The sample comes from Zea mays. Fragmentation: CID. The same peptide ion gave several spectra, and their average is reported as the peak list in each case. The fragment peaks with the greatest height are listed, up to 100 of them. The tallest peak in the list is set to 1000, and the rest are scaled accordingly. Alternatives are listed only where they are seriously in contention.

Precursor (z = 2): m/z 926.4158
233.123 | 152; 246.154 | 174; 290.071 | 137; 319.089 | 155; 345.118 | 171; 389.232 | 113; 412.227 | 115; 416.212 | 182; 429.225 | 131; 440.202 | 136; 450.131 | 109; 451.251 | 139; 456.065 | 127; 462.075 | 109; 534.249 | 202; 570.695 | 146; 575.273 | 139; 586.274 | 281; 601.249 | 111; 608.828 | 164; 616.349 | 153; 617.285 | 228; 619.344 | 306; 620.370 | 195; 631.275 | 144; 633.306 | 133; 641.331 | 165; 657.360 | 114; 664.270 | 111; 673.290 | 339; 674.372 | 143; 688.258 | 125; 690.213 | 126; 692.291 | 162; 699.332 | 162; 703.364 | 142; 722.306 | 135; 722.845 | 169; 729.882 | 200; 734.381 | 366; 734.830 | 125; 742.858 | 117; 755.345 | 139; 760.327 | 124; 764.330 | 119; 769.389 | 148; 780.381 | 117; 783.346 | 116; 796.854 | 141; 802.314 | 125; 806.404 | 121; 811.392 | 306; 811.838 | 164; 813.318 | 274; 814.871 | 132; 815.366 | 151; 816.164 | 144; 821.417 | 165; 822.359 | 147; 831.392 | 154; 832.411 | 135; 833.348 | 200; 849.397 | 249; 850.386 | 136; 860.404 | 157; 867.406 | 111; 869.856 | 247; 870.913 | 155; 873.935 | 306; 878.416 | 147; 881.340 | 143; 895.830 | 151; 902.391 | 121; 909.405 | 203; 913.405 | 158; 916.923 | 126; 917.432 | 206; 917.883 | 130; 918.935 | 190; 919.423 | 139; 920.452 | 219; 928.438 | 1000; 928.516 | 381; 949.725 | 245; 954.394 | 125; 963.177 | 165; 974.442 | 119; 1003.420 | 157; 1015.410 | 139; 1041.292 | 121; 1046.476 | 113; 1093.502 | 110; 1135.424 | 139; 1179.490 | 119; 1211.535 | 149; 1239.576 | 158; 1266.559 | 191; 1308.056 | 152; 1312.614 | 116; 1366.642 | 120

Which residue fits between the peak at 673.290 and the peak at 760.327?
The gap equals 87.037 and corresponds to serine (S), which has a residue mass of 87.032.

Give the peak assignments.
246.15 → y2 +AR
619.34 → y5 +PLY
734.38 → y6 +D
849.40 → y7 +D
1179.49 → y10 +SDQ
1266.56 → y11 +S
813.32 → y14(2+) +EDD
869.86 → y15(2+) +L
586.27 → b5
673.29 → b6 +S
760.33 → b7 +S
1003.42 → b9 +DQ
831.39 → y7-H2O
917.43 → p-H2O(2+)
917.88 → p-NH3(2+)
850.39 → y7 isotope

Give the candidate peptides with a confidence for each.
1) LLEDDSSDQDDPLYAR (99%)